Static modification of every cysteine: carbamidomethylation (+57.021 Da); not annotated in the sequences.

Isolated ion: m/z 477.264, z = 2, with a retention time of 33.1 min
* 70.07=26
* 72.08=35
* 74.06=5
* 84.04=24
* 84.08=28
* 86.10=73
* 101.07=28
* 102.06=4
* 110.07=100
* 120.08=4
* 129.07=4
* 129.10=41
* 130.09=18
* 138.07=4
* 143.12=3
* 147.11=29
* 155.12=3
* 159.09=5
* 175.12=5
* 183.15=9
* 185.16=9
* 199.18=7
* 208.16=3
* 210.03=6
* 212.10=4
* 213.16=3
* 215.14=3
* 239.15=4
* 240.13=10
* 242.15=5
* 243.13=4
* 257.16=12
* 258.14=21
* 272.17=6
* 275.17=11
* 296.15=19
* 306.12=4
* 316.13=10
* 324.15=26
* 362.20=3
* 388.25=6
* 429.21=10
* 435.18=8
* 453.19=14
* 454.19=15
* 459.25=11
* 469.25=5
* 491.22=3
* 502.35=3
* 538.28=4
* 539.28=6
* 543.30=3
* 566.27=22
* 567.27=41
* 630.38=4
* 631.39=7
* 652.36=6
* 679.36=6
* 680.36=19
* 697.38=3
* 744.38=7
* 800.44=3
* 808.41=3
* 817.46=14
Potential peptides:
- HWEIIQK (prob. 99%)
Modified residues: none; Explained intensity: 64%; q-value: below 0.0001; Protein match: Acetyl-coenzyme A synthetase (acsA, A0A9R0P7A7); Location: 349-355; Taxon: Amycolatopsis mediterranei
Peak assignments:
* 70.07=26 "?"
* 72.08=35 "?"
* 74.06=5 "?"
* 84.04=24 "imm E-H2O"
* 84.08=28 "imm K-NH3"
* 86.10=73 "imm L/I"
* 101.07=28 "imm Q"
* 102.06=4 "imm E"
* 110.07=100 "imm H"
* 120.08=4 "?"
* 129.07=4 "?"
* 129.10=41 "y1-H2O"
* 130.09=18 "y1-NH3"
* 138.07=4 "?"
* 143.12=3 "?"
* 147.11=29 "y1"
* 155.12=3 "?"
* 159.09=5 "imm W"
* 175.12=5 "?"
* 183.15=9 "?"
* 185.16=9 "?"
* 199.18=7 "?"
* 208.16=3 "?"
* 210.03=6 "?"
* 212.10=4 "?"
* 213.16=3 "?"
* 215.14=3 "int EI-CO"
* 239.15=4 "?"
* 240.13=10 "?"
* 242.15=5 "int IQ"
* 243.13=4 "int EI"
* 257.16=12 "y2-H2O"
* 258.14=21 "y2-NH3"
* 272.17=6 "?"
* 275.17=11 "y2"
* 296.15=19 "a2"
* 306.12=4 "?"
* 316.13=10 "int WE"
* 324.15=26 "b2"
* 362.20=3 "?"
* 388.25=6 "y3"
* 429.21=10 "int WEI"
* 435.18=8 "b3-H2O"
* 453.19=14 "b3"
* 454.19=15 "?"
* 459.25=11 "?"
* 469.25=5 "?"
* 491.22=3 "?"
* 502.35=3 "?"
* 538.28=4 "a4"
* 539.28=6 "?"
* 543.30=3 "?"
* 566.27=22 "b4"
* 567.27=41 "?"
* 630.38=4 "y5"
* 631.39=7 "?"
* 652.36=6 "?"
* 679.36=6 "b5"
* 680.36=19 "?"
* 697.38=3 "?"
* 744.38=7 "?"
* 800.44=3 "?"
* 808.41=3 "?"
* 817.46=14 "?"

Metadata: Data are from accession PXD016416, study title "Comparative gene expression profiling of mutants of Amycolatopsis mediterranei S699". The sample material stems from Amycolatopsis mediterranei S699. Experimental condition: material: cells. Proteins were cut into peptides with trypsin. The instrument in this experiment was Q Exactive.